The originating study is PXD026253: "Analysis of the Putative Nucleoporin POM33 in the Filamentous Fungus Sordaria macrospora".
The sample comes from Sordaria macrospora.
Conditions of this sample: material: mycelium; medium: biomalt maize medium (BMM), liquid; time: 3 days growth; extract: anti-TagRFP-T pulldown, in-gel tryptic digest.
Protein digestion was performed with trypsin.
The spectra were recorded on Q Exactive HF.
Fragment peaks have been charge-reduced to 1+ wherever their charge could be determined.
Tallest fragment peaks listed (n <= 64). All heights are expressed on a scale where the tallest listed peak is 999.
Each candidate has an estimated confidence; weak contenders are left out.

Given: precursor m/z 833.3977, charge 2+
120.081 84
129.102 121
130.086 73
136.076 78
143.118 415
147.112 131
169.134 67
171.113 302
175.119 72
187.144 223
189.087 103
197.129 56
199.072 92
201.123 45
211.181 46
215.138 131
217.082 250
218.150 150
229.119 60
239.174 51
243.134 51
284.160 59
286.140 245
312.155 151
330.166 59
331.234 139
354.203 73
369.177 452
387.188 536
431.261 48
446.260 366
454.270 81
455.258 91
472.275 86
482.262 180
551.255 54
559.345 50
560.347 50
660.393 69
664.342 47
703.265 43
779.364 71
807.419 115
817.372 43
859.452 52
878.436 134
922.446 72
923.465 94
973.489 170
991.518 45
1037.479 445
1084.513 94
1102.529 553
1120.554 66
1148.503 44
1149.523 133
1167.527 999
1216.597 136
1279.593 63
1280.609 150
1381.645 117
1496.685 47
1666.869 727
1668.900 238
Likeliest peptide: GLDTIEDDM[Oxidation]TIDLAK (0.99)
Mods: oxidation on M9
Formula: C69H116N16O29S
Share of listed intensity explained: 48%
Cleavages seen: 12 of 14
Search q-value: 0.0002
Protein: Squalene synthase (SMACR_07413, A0A8S8ZKQ9)
Location: 80-94
Measured neutral mass: 1664.781 Da
Stretches of unproven order: G1-L2, I5-E6
Marked peaks:
129.102,y1-H2O
130.086,y1-NH3
143.118,a2
147.112,y1
171.113,b2
201.123,y2-NH3
218.150,y2
286.140,b3
312.155,int LDT-H2O
330.166,int LDT
331.234,y3
369.177,b4-H2O
387.188,b4
446.260,y4
482.262,b5-H2O
559.345,y5
660.393,y6
807.419,y7
922.446,y8
973.489,y9-CH4SO
1037.479,y9
1102.529,y10-CH4SO
1148.503,y10-H2O